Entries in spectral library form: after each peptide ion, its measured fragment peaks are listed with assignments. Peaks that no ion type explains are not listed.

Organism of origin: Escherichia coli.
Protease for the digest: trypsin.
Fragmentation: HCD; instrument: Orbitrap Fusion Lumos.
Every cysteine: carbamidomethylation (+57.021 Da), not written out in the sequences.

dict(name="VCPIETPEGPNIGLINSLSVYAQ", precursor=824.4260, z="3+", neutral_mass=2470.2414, ions=[(201.088, 132, "y2-NH3+"), (218.114, 999, "y2+"), (232.112, 109, "a2+"), (235.109, 67, "int(YA)"), (260.107, 684, "b2+"), (340.188, 205, "int(PIE)"), (350.172, 71, "int(SVY)"), (381.178, 593, "y3+"), (421.210, 103, "int(SVYA)"), (441.236, 199, "int(PIET)"), (470.245, 208, "b4+"), (480.248, 110, "y4+"), (495.222, 107, "int(PEGPN)"), (567.280, 195, "y5+"), (599.288, 511, "b5+"), (608.307, 162, "int(PEGPNI)"), (680.364, 92, "y6+"), (682.326, 262, "b6-H2O+"), (700.336, 848, "b6+"), (767.401, 123, "y7+"), (881.440, 256, "y8+"), (926.432, 197, "b8+"), (983.454, 174, "b9+"), (994.524, 145, "y9+"), (1164.630, 251, "y11+"), (1194.550, 201, "b11+"), (1307.635, 257, "b12+"), (1364.656, 227, "b13+"), (1373.746, 76, "y13-H2O+"), (1477.741, 206, "b14+"), (1590.825, 114, "b15+")])
P(correct): 99%

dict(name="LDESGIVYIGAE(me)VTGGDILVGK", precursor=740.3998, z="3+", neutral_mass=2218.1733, ions=[(201.124, 115, "a2+"), (204.135, 368, "y2+"), (229.119, 194, "b2+"), (303.203, 176, "y3+"), (416.288, 121, "y4+"), (430.249, 140, "y9++"), (502.216, 105, "b5+"), (615.300, 173, "b6+"), (671.884, 120, "y14++"), (701.421, 195, "y7+"), (714.369, 301, "b7+"), (734.732, 118, "precursor-NH3+++"), (753.416, 179, "y15++"), (758.443, 901, "y8+"), (841.481, 316, "y9-H2O+"), (859.491, 999, "y9+"), (877.430, 328, "b8+"), (958.560, 266, "y10+"), (990.517, 319, "b9+"), (1101.619, 111, "y11+"), (1118.575, 337, "b11+"), (1229.678, 217, "y13+"), (1261.635, 246, "b12+")])
P(correct): 90%

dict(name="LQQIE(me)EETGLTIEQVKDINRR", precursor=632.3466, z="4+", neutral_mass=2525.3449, ions=[(214.156, 142, "a2+"), (225.124, 186, "b2-NH3+"), (242.151, 788, "b2+"), (370.210, 292, "b3+"), (483.295, 170, "b4+"), (548.315, 126, "y14+++"), (579.326, 214, "y9++"), (626.357, 166, "b5+"), (627.843, 200, "precursor-H2O++++"), (628.093, 640, "precursor-NH3++++"), (628.342, 571, "precursor-NH3++++ M+1"), (635.867, 304, "y10++"), (686.392, 999, "y11++"), (719.725, 173, "y18+++"), (742.934, 229, "y12++"), (743.435, 234, "y12++ M+1"), (755.398, 118, "b6+"), (762.411, 514, "y19+++"), (762.746, 974, "y19+++ M+1"), (771.445, 850, "y13++"), (821.969, 591, "y14++"), (884.439, 106, "b7+"), (886.490, 262, "y15++"), (886.992, 355, "y15++ M+1"), (951.011, 309, "y16++"), (1022.541, 271, "y17++")])
P(correct): 90%

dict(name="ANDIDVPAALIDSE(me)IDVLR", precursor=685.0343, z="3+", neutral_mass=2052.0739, ions=[(175.119, 108, "y1+"), (186.088, 58, "b2+"), (229.119, 52, "int(DI)"), (240.135, 64, "int(PAA)"), (288.204, 67, "y2+"), (301.115, 163, "b3+"), (353.220, 58, "int(PAAL)"), (386.205, 37, "a4+"), (387.273, 93, "y3+"), (414.200, 51, "b4+"), (466.304, 50, "int(PAALI)"), (502.300, 201, "y4+"), (529.227, 52, "b5+"), (537.298, 84, "y9++"), (581.332, 156, "int(PAALID)"), (593.840, 38, "y10++"), (600.301, 38, "a6+"), (611.270, 65, "b6-NH3+"), (615.385, 312, "y5+"), (628.296, 294, "b6+"), (679.031, 45, "precursor-H2O+++"), (713.404, 391, "y13++"), (758.444, 200, "y6+"), (796.387, 60, "b8+"), (845.476, 352, "y7+"), (867.424, 322, "b9+"), (942.492, 62, "y8-H2O+"), (943.481, 51, "y8-NH3+"), (960.503, 999, "y8+"), (980.508, 321, "b10+"), (1055.577, 49, "y9-H2O+"), (1056.564, 63, "y9-NH3+"), (1073.588, 398, "y9+"), (1186.673, 83, "y10+"), (1257.710, 39, "y11+"), (1277.641, 39, "b13-H2O+"), (1425.798, 45, "y13+")])
P(correct): 90%